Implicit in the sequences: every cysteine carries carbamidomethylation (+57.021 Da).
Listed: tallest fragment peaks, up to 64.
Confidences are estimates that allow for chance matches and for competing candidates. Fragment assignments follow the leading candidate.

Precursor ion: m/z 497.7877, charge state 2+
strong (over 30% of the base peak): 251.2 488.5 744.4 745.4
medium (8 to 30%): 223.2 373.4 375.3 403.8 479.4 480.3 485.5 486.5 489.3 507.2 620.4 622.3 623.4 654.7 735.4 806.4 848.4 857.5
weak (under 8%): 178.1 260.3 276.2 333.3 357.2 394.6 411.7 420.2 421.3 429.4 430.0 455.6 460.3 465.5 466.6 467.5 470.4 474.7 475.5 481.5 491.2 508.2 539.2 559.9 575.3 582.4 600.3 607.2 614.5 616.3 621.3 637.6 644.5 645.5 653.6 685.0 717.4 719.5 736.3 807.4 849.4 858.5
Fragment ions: 260.3 (y2), 373.4 (y3), 616.3 (y5), 744.4 (y7), 857.5 (y8), 251.2 (b2), 507.2 (b5), 622.3 (b6), 735.4 (b7), 848.4 (b8), 470.4 (y4-H2O), 717.4 (b7-H2O), 223.2 (a2), 508.2 (b5 13C), 736.3 (b7 13C), 745.4 (y7 13C), 849.4 (b8 13C), 858.5 (y8 13C)
Suggested sequence: HIGAQDLLK 99%
Mods: none
Theoretical neutral mass: 993.5607 Da
Bond coverage: 7 of 8
Measured neutral mass: 993.561 Da
Stretches of unproven order: G3-A4

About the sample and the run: Taxonomy: Magallana gigas. The sample: material: gill mitochondria; extract: phosphoprotein-enriched mitochondrial proteins. Digestion: trypsin. MS2 resolution: low (0.5 m/z tolerance).